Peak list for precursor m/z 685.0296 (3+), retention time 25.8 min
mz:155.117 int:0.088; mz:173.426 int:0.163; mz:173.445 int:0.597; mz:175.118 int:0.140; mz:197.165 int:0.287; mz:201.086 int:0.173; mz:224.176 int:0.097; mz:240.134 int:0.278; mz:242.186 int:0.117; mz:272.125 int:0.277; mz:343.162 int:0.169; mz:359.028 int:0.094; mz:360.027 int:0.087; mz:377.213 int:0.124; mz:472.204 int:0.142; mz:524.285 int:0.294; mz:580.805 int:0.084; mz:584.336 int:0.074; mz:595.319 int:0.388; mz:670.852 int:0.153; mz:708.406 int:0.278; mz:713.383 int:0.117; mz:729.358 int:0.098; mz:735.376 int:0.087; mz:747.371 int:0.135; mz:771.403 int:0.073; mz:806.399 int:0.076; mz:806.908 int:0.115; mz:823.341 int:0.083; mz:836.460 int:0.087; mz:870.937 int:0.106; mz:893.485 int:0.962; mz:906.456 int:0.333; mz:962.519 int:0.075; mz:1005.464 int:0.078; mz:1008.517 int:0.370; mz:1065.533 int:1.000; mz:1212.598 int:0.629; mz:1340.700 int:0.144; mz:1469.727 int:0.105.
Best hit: KIAEAAEKFGN[Deamidated]GQLAFTTR
How sure: 98%
Mods: deamidation on N11 | Chemical formula: C91H145N25O29 | Calculated mass: 2052.0640 Da | Mass error: +1.4 ppm | Cleavages seen: 15 of 18 | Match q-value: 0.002 | Species: Clostridioides difficile | Neutral mass: 2052.067 Da | Stretches of unproven order: K1-I2
Peak assignments:
175.118: y_1
377.213: y_3
524.285: y_4
595.319: y_5
708.406: y_6
836.460: y_7
893.485: y_8
1008.517: y_9
1065.533: y_10
1212.598: y_11
1340.700: y_12
670.852: y_12²⁺
1469.727: y_13
735.376: y_13²⁺
806.399: y_15²⁺
870.937: y_16²⁺
906.456: y_17²⁺
242.186: b_2
584.336: b_6
713.383: b_7
580.805: b_11²⁺
224.176: b_2-H2O
201.086: internal AE
272.125: internal AEA
343.162: internal AEAA

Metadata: Sampled organism(s): Clostridioides difficile 630. Sample details: strain: 630; material: cell lysate; extract: RNA-bait pull-down eluate (streptavidin beads). Proteins were cut into peptides with trypsin. The spectra come from Orbitrap Fusion, and fragmentation was by HCD.